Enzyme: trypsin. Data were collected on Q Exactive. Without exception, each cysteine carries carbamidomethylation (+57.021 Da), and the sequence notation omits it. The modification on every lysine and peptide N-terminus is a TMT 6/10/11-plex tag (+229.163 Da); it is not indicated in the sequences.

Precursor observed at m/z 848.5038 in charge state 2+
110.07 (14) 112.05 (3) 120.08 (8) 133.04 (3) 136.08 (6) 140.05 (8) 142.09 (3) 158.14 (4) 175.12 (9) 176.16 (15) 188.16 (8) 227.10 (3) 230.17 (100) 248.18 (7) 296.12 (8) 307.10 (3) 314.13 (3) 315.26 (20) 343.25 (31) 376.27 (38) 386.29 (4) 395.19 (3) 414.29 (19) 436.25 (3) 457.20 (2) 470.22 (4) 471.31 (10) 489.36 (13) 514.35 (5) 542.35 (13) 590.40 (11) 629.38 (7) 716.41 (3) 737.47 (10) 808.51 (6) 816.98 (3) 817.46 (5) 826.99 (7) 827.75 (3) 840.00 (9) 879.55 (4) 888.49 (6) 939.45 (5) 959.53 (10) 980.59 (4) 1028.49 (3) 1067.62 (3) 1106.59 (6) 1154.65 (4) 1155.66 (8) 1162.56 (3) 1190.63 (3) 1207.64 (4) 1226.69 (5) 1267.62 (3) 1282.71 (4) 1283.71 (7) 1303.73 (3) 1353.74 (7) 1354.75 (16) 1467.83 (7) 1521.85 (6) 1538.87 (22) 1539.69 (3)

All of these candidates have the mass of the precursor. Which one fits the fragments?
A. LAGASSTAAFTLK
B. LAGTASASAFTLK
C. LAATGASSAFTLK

A

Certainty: almost certain
Peak annotations: immonium F (120.08), intact tag (230.17), a_1 (315.26), b_1 (343.25), y_1 (376.27), a_2 (386.29), b_2 (414.29), b_3 (471.31), y_2 (489.36), a_4 (514.35), b_4 (542.35), y_3 (590.40), b_5 (629.38), b_6 (716.41), y_4 (737.47), y_5 (808.51), b_7 (817.46), y_6 (879.55), b_8 (888.49), b_9 (959.53), y_7 (980.59), y_8 (1067.62), b_10 (1106.59), y_9 (1154.65), b_11 (1207.64), y_11 (1282.71), y_12 (1353.74)